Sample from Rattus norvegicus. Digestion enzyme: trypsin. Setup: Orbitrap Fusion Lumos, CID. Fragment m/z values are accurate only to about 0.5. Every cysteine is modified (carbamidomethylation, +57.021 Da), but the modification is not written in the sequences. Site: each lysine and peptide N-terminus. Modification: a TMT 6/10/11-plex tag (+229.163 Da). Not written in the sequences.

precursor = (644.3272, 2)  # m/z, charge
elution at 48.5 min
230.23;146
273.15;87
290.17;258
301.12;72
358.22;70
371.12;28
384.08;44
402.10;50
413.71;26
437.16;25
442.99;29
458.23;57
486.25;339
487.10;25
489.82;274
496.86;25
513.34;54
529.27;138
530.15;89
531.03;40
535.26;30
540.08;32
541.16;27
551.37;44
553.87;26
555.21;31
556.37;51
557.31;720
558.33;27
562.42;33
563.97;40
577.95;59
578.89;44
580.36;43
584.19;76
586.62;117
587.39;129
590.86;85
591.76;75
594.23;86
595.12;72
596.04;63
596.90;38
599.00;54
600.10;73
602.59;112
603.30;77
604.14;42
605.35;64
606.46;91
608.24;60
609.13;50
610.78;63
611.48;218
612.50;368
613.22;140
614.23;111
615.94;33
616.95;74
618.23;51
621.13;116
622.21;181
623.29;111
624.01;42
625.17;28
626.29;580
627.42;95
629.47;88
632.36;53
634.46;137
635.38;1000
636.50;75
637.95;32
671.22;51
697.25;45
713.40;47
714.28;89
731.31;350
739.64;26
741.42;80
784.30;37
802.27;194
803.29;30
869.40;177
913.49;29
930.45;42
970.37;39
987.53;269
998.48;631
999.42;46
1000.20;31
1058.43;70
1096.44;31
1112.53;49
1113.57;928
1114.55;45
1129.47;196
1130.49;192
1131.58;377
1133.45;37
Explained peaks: 290.17 = y2+; 731.31 = y6+; 802.27 = y7+; 930.45 = y8+; 987.53 = y9+; 301.12 = b1+; 358.22 = b2+; 486.25 = b3+; 557.31 = b4+; 741.42 = b6+; 869.40 = b7+; 998.48 = b8+; 1113.57 = b9+; 714.28 = y6-NH3+; 784.30 = y7-H2O+; 970.37 = y9-NH3+; 1096.44 = b9-NH3+; 458.23 = a3+; 529.27 = a4+; 273.15 = a1+ or y2-NH3+; 635.38 = precursor-H2O++; 487.10 = b3+ isotope; 558.33 = b4+ isotope; 803.29 = y7+ isotope; 999.42 = b8+ isotope; 1114.55 = b9+ isotope
Possible identities:
- AGQAPSQEDR (firm, 99%)
Mods: only the fixed ones
Formula: C49[13C]4H87N16[15N]O20
Error: -1.5 ppm
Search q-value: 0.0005
Residues whose order the peaks leave open: P5-S6